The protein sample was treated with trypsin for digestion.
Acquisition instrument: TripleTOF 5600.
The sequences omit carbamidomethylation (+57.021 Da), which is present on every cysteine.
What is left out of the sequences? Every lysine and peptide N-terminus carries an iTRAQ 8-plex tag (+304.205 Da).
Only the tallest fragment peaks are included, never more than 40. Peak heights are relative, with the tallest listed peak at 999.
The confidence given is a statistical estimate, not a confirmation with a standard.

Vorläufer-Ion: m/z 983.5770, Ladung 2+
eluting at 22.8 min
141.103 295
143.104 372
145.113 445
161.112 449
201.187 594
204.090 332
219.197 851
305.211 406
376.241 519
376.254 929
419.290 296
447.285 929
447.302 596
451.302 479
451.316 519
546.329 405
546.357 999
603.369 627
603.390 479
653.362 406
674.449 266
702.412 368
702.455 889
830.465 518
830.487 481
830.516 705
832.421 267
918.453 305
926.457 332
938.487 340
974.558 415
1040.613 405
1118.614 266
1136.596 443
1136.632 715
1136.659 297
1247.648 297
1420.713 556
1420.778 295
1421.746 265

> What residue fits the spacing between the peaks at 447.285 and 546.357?
They sit 99.072 apart, and that matches valine (V) (residue mass 99.068).

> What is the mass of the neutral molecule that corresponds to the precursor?
Using (m/z − 1.00728) × 2, the mass is 1965.139 Da.

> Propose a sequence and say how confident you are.
AAVGVQPLSWSDK, probability 0.99

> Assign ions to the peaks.
376.254	b1
419.290	a2
447.285	b2
451.316	y1
546.357	b3
603.369	b4
674.449	a5
702.455	b5
830.516	b6
974.558	prec-H2O(2+)
1118.614	y7-H2O
1136.632	y7
1247.648	y8-NH3
1420.778	y10

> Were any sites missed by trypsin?
No missed cleavages.

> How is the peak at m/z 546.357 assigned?
What appears at m/z 546.357 is b3, namely the first 3 residues (AAV), charge 1+.

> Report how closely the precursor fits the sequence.
The theoretical m/z is 983.5645, which gives an error of +12.7 ppm.

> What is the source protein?
SCP domain-containing protein (Ahy_Scaffold1g106852, A0A444WSQ4), residues 40 to 52 (not unique: other genes encoding it, 1).